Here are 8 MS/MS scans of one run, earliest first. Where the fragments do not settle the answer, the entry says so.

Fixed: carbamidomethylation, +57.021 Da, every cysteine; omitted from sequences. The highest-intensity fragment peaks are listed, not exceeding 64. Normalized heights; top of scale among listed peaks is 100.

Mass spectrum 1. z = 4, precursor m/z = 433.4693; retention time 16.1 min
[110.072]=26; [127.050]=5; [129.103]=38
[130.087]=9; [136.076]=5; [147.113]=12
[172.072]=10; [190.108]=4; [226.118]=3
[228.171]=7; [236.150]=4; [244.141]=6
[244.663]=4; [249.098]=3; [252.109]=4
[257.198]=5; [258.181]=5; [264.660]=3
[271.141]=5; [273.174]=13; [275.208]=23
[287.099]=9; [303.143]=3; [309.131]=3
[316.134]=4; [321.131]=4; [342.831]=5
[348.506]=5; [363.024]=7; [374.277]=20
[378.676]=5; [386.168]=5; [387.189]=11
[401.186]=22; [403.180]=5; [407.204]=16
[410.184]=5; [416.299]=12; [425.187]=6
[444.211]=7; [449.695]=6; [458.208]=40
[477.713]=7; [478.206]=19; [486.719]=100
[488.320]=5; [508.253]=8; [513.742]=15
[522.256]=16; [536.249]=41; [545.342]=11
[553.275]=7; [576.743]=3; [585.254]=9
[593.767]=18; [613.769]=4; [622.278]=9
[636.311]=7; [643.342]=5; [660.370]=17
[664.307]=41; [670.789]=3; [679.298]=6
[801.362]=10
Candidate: KGSGVGEQDGGLIGAEEK [40%]; else other [60%]
Annotated peaks:
[110.072]=26 ?; [127.050]=5 ?; [129.103]=38 y1-H2O+
[130.087]=9 y1-NH3+; [136.076]=5 ?; [147.113]=12 y1+
[172.072]=10 ?; [190.108]=4 ?; [226.118]=3 ?
[228.171]=7 ?; [236.150]=4 ?; [244.141]=6 ?
[244.663]=4 ?; [249.098]=3 ?; [252.109]=4 ?
[257.198]=5 ?; [258.181]=5 ?; [264.660]=3 ?
[271.141]=5 ?; [273.174]=13 ?; [275.208]=23 ?
[287.099]=9 ?; [303.143]=3 ?; [309.131]=3 ?
[316.134]=4 ?; [321.131]=4 ?; [342.831]=5 ?
[348.506]=5 ?; [363.024]=7 ?; [374.277]=20 ?
[378.676]=5 ?; [386.168]=5 ?; [387.189]=11 y3-H2O+
[401.186]=22 ?; [403.180]=5 ?; [407.204]=16 ?
[410.184]=5 ?; [416.299]=12 ?; [425.187]=6 ?
[444.211]=7 ?; [449.695]=6 b10-NH3++; [458.208]=40 b10++
[477.713]=7 b11-H2O++; [478.206]=19 b11-NH3++; [486.719]=100 b11++
[488.320]=5 ?; [508.253]=8 ?; [513.742]=15 ?
[522.256]=16 ?; [536.249]=41 ?; [545.342]=11 ?
[553.275]=7 ?; [576.743]=3 ?; [585.254]=9 ?
[593.767]=18 ?; [613.769]=4 ?; [622.278]=9 ?
[636.311]=7 ?; [643.342]=5 ?; [660.370]=17 ?
[664.307]=41 ?; [670.789]=3 ?; [679.298]=6 ?
[801.362]=10 ?

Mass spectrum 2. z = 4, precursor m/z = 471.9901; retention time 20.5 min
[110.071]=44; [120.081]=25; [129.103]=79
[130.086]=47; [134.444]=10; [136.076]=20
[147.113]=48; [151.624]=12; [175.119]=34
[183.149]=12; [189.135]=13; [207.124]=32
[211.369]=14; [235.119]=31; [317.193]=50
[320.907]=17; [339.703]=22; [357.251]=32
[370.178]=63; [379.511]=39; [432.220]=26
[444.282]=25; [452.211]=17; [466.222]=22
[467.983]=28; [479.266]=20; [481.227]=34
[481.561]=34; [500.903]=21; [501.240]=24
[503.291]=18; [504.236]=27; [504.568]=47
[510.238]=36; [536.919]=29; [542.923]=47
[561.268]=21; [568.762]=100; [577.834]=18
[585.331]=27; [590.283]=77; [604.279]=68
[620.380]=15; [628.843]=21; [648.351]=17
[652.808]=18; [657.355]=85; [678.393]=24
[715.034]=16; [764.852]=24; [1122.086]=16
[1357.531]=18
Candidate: RWECNRPHAPHSPIK [90%]
Elemental formula: C82H125N29O21S
Calculated monoisotopic mass: 1883.9326 Da
Error: -0.7 ppm
Share of listed intensity explained: 41%
Annotated peaks:
[110.071]=44 Imm-H; [120.081]=25 ?; [129.103]=79 y1-H2O+
[130.086]=47 y1-NH3+; [134.444]=10 ?; [136.076]=20 ?
[147.113]=48 y1+; [151.624]=12 ?; [175.119]=34 ?
[183.149]=12 ?; [189.135]=13 ?; [207.124]=32 ?
[211.369]=14 ?; [235.119]=31 ?; [317.193]=50 ?
[320.907]=17 ?; [339.703]=22 y6++; [357.251]=32 y3+
[370.178]=63 ?; [379.511]=39 b8+++; [432.220]=26 ?
[444.282]=25 y4+; [452.211]=17 ?; [466.222]=22 ?
[467.983]=28 ?; [479.266]=20 ?; [481.227]=34 b11+++
[481.561]=34 b11+++ 13C; [500.903]=21 ?; [501.240]=24 ?
[503.291]=18 ?; [504.236]=27 ?; [504.568]=47 ?
[510.238]=36 b12+++; [536.919]=29 ?; [542.923]=47 ?
[561.268]=21 ?; [568.762]=100 b8++; [577.834]=18 ?
[585.331]=27 ?; [590.283]=77 ?; [604.279]=68 b9++
[620.380]=15 ?; [628.843]=21 ?; [648.351]=17 ?
[652.808]=18 b10++; [657.355]=85 ?; [678.393]=24 y6+
[715.034]=16 ?; [764.852]=24 b12++; [1122.086]=16 ?
[1357.531]=18 ?

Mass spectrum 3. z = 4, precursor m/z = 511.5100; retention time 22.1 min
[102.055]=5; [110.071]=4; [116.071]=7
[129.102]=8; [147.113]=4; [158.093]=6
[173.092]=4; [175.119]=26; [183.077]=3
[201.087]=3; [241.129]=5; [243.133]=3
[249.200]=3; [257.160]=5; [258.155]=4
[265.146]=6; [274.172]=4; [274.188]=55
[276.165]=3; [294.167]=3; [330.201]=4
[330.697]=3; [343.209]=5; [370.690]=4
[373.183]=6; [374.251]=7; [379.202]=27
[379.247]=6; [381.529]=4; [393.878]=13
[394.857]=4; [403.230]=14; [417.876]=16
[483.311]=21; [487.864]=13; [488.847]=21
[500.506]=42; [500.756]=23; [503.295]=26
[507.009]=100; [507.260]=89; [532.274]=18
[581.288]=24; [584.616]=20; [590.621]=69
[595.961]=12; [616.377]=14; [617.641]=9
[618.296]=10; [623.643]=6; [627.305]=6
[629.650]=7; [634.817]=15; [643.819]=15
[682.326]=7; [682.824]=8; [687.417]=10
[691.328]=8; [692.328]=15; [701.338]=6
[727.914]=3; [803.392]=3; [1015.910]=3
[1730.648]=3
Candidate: none found

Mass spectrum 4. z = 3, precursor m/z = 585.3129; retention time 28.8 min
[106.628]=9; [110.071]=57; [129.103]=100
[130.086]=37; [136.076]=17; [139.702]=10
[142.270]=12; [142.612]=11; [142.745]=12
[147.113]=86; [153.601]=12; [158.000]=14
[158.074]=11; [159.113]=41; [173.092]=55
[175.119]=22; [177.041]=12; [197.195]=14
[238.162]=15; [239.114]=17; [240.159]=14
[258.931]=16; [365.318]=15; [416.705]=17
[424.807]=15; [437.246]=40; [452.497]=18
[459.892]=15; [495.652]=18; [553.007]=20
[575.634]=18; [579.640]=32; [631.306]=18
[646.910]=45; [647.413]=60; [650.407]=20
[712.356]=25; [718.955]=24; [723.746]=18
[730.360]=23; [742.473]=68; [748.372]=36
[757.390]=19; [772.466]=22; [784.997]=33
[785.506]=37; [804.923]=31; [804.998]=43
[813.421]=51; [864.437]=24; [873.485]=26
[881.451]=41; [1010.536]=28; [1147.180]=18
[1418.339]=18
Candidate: KSENTAIHHYLEALK [95%]
Elemental formula: C78H124N22O24
Calculated monoisotopic mass: 1752.9159 Da
Error: +0.6 ppm
Share of listed intensity explained: 40%
Annotated peaks:
[106.628]=9 ?; [110.071]=57 Imm-H; [129.103]=100 y1-H2O+
[130.086]=37 y1-NH3+; [136.076]=17 Imm-Y; [139.702]=10 ?
[142.270]=12 ?; [142.612]=11 ?; [142.745]=12 ?
[147.113]=86 y1+; [153.601]=12 ?; [158.000]=14 ?
[158.074]=11 ?; [159.113]=41 ?; [173.092]=55 b3++
[175.119]=22 ?; [177.041]=12 ?; [197.195]=14 ?
[238.162]=15 ?; [239.114]=17 ?; [240.159]=14 ?
[258.931]=16 ?; [365.318]=15 ?; [416.705]=17 ?
[424.807]=15 ?; [437.246]=40 y7++; [452.497]=18 ?
[459.892]=15 ?; [495.652]=18 ?; [553.007]=20 ?
[575.634]=18 ?; [579.640]=32 prec-NH3+++; [631.306]=18 b6+
[646.910]=45 ?; [647.413]=60 ?; [650.407]=20 ?
[712.356]=25 b12++; [718.955]=24 ?; [723.746]=18 ?
[730.360]=23 ?; [742.473]=68 ?; [748.372]=36 ?
[757.390]=19 ?; [772.466]=22 ?; [784.997]=33 ?
[785.506]=37 ?; [804.923]=31 ?; [804.998]=43 ?
[813.421]=51 y14++; [864.437]=24 ?; [873.485]=26 y7+
[881.451]=41 b8+; [1010.536]=28 y8+; [1147.180]=18 ?
[1418.339]=18 ?

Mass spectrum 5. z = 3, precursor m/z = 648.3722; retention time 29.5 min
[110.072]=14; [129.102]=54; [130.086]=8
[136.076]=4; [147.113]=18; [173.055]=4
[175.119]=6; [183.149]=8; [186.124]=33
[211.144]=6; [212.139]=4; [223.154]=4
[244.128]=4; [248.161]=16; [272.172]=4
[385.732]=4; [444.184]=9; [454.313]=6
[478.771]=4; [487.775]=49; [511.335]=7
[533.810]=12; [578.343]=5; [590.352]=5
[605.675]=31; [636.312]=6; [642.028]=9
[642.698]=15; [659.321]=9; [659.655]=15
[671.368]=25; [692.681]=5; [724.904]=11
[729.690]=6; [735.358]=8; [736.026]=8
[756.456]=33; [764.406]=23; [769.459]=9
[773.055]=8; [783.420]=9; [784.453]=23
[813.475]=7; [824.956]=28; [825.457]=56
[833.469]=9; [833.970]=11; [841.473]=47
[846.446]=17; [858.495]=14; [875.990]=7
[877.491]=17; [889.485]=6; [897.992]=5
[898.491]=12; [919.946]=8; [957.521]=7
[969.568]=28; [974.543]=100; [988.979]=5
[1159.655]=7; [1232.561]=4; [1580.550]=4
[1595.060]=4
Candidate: RLIAGCIGKPLGEQFRK [99%]
Elemental formula: C86H147N27O22S
Calculated monoisotopic mass: 1942.0935 Da
Error: +0.7 ppm
Share of listed intensity explained: 58%
Annotated peaks:
[110.072]=14 ?; [129.102]=54 y1-H2O+; [130.086]=8 y1-NH3+
[136.076]=4 ?; [147.113]=18 y1+; [173.055]=4 ?
[175.119]=6 ?; [183.149]=8 internal PL-CO; [186.124]=33 internal GK
[211.144]=6 internal PL; [212.139]=4 ?; [223.154]=4 ?
[244.128]=4 ?; [248.161]=16 ?; [272.172]=4 ?
[385.732]=4 ?; [444.184]=9 ?; [454.313]=6 b4+
[478.771]=4 y8-H2O++; [487.775]=49 y8++; [511.335]=7 b5+
[533.810]=12 b10++; [578.343]=5 y4+; [590.352]=5 b11++
[605.675]=31 ?; [636.312]=6 ?; [642.028]=9 ?
[642.698]=15 prec-NH3+++; [659.321]=9 ?; [659.655]=15 ?
[671.368]=25 b6+; [692.681]=5 ?; [724.904]=11 ?
[729.690]=6 ?; [735.358]=8 ?; [736.026]=8 ?
[756.456]=33 a7+; [764.406]=23 y6+; [769.459]=9 ?
[773.055]=8 ?; [783.420]=9 ?; [784.453]=23 b7+
[813.475]=7 a8+; [824.956]=28 ?; [825.457]=56 ?
[833.469]=9 ?; [833.970]=11 ?; [841.473]=47 b8+
[846.446]=17 ?; [858.495]=14 ?; [875.990]=7 ?
[877.491]=17 y7+; [889.485]=6 ?; [897.992]=5 ?
[898.491]=12 ?; [919.946]=8 ?; [957.521]=7 y8-NH3+
[969.568]=28 b9+; [974.543]=100 y8+; [988.979]=5 ?
[1159.655]=7 y10+; [1232.561]=4 ?; [1580.550]=4 ?
[1595.060]=4 ?

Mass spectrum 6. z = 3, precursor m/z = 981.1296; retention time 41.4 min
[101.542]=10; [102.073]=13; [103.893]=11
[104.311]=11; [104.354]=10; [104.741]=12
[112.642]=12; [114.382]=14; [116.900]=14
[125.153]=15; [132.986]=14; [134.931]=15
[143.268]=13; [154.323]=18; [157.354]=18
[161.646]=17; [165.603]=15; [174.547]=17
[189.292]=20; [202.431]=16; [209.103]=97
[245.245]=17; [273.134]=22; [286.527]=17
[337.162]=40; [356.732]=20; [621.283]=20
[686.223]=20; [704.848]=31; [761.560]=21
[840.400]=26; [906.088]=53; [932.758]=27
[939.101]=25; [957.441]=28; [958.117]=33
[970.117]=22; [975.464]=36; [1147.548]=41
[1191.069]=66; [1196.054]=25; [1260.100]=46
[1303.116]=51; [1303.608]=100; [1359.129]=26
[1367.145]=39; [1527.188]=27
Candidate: AHQSHSAEIESQIDRICEMGEVMRK [60%]; else other [40%]
Annotated peaks:
[101.542]=10 ?; [102.073]=13 ?; [103.893]=11 ?
[104.311]=11 ?; [104.354]=10 ?; [104.741]=12 ?
[112.642]=12 ?; [114.382]=14 ?; [116.900]=14 ?
[125.153]=15 ?; [132.986]=14 ?; [134.931]=15 ?
[143.268]=13 ?; [154.323]=18 ?; [157.354]=18 ?
[161.646]=17 ?; [165.603]=15 ?; [174.547]=17 ?
[189.292]=20 ?; [202.431]=16 ?; [209.103]=97 b2+
[245.245]=17 ?; [273.134]=22 ?; [286.527]=17 ?
[337.162]=40 b3+; [356.732]=20 ?; [621.283]=20 ?
[686.223]=20 ?; [704.848]=31 y11++; [761.560]=21 ?
[840.400]=26 ?; [906.088]=53 ?; [932.758]=27 ?
[939.101]=25 ?; [957.441]=28 ?; [958.117]=33 ?
[970.117]=22 ?; [975.464]=36 prec-NH3+++; [1147.548]=41 y19++
[1191.069]=66 y20++; [1196.054]=25 ?; [1260.100]=46 ?
[1303.116]=51 y22++; [1303.608]=100 y22++ 13C; [1359.129]=26 ?
[1367.145]=39 y23++; [1527.188]=27 ?

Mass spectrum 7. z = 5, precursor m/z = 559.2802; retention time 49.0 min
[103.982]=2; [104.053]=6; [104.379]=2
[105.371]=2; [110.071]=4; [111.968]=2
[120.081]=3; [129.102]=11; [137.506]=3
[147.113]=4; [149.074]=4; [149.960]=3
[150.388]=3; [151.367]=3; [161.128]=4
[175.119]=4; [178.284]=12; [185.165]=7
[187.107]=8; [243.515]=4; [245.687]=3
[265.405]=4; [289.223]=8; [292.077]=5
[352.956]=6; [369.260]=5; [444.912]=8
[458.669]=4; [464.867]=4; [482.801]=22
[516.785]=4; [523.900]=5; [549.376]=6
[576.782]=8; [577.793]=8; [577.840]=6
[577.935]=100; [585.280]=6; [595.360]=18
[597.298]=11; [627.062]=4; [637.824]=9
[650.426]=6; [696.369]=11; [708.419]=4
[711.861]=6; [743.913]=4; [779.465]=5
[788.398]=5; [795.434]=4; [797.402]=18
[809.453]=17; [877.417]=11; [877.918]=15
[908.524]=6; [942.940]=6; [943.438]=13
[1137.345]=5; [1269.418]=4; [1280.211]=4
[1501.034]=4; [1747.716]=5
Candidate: unidentified

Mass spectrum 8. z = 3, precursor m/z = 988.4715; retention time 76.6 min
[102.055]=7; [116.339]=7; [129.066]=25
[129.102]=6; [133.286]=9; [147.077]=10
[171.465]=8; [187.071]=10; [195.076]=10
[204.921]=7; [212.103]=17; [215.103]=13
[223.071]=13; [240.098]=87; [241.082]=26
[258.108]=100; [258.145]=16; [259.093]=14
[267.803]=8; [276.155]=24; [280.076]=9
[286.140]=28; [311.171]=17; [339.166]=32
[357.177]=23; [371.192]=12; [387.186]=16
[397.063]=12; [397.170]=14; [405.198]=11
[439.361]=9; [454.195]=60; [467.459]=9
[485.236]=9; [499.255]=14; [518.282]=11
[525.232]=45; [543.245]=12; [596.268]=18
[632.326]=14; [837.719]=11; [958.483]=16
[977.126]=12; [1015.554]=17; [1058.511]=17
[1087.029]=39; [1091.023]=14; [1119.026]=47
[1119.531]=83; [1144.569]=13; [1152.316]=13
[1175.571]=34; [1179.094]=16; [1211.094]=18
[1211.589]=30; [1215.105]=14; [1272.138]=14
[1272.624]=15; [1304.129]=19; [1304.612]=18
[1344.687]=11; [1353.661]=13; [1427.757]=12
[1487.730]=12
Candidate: EQVDAALGAEEMVEM[+15.9949]LTDRNLNLEEK [65%]; else EQVDAALGAEEM[+15.9949]VEMLTDRNLNLEEK [20%]
Annotated peaks (best match):
[102.055]=7 a1+; [116.339]=7 ?; [129.066]=25 internal GA
[129.102]=6 y1-H2O+; [133.286]=9 ?; [147.077]=10 ?
[171.465]=8 ?; [187.071]=10 internal DA; [195.076]=10 ?
[204.921]=7 ?; [212.103]=17 ?; [215.103]=13 internal VD
[223.071]=13 ?; [240.098]=87 b2-H2O+; [241.082]=26 b2-NH3+
[258.108]=100 b2+; [258.145]=16 y2-H2O+; [259.093]=14 internal EE
[267.803]=8 ?; [276.155]=24 y2+; [280.076]=9 ?
[286.140]=28 internal VDA; [311.171]=17 ?; [339.166]=32 b3-H2O+
[357.177]=23 b3+; [371.192]=12 internal DAAL; [387.186]=16 y3-H2O+
[397.063]=12 ?; [397.170]=14 ?; [405.198]=11 y3+
[439.361]=9 ?; [454.195]=60 b4-H2O+; [467.459]=9 ?
[485.236]=9 ?; [499.255]=14 ?; [518.282]=11 y4+
[525.232]=45 b5-H2O+; [543.245]=12 b5+; [596.268]=18 b6-H2O+
[632.326]=14 y5+; [837.719]=11 ?; [958.483]=16 ?
[977.126]=12 ?; [1015.554]=17 y8+; [1058.511]=17 ?
[1087.029]=39 y19-CH4SO++; [1091.023]=14 ?; [1119.026]=47 y19++
[1119.531]=83 y19++ 13C; [1144.569]=13 ?; [1152.316]=13 ?
[1175.571]=34 y20++; [1179.094]=16 y21-CH4SO++; [1211.094]=18 y21++
[1211.589]=30 y21++ 13C; [1215.105]=14 ?; [1272.138]=14 ?
[1272.624]=15 ?; [1304.129]=19 y23++; [1304.612]=18 ?
[1344.687]=11 ?; [1353.661]=13 y24++; [1427.757]=12 y12-CH4SO+
[1487.730]=12 ?

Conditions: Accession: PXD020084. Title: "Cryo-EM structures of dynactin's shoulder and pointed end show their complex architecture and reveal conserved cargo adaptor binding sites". The material is from Homo sapiens. Structural study of the dynactin complex combining cryo-EM with crosslinking mass spectrometry to build models of the shoulder and pointed end. Purified dynactin was crosslinked with BS3, digested, and crosslinked peptides were enriched by strong cation exchange and size exclusion chromatography fractionation before LC-MS/MS; crosslinks support subunit assignment. Purified dynactin crosslinked with BS3, acetone precipitated, reduced, alkylated, Lys-C/trypsin digested; crosslinks enriched by SCX or peptide SEC fractionation; nanoLC on 50 cm EASY-Spray column, Orbitrap Fusion Lumos data-dependent acquisition. Experimental condition: run type: fraction series; material: purified dynactin complex from brain; treatment: BS3 crosslinking; dose: 1.5 mM BS3; time: 2 hours crosslinking at 4 °C; extract: strong cation exchange crosslink enrichment; fraction: SCX fractions 24-27. Proteins were cut into peptides with trypsin. Measured on Orbitrap Fusion Lumos.